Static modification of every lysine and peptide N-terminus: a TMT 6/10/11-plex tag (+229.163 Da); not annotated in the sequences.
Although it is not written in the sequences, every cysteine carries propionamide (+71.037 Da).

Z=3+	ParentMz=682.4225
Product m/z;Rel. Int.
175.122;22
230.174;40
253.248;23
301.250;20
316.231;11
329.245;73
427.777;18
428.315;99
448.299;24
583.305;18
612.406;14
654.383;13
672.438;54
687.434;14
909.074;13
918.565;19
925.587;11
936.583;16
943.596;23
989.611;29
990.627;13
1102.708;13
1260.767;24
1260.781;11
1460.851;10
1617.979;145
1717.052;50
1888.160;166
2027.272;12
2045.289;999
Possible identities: {"VVPFISAIASAEVKR": "confident, 99%"}
Mods: only the fixed ones
Mass error: +0.3 ppm
Explained intensity: 82%
Backbone bonds with an ion: 9 of 14
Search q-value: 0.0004
Peak assignments:
175.122 y1
316.231 y3^2+
918.565 y6
989.611 y7
1260.767 y10
687.434 y11^2+
1617.979 y13
1717.052 y14
329.245 b1
428.315 b2
672.438 b4
943.596 b7
925.587 b7-18
301.250 a1
2045.289 precursor
230.174 tag ion

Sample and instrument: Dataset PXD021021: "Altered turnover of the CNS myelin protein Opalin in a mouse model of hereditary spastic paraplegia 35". Sample source (organism): Mus musculus. Experimental condition: material: brain myelin; mixed conditions: wild type and FA2H knockout at 6, 13 and 17 months. For digestion, trypsin was used. The spectra were recorded on LTQ Orbitrap Velos. Charge deconvolution was applied to those fragments whose charge was readable.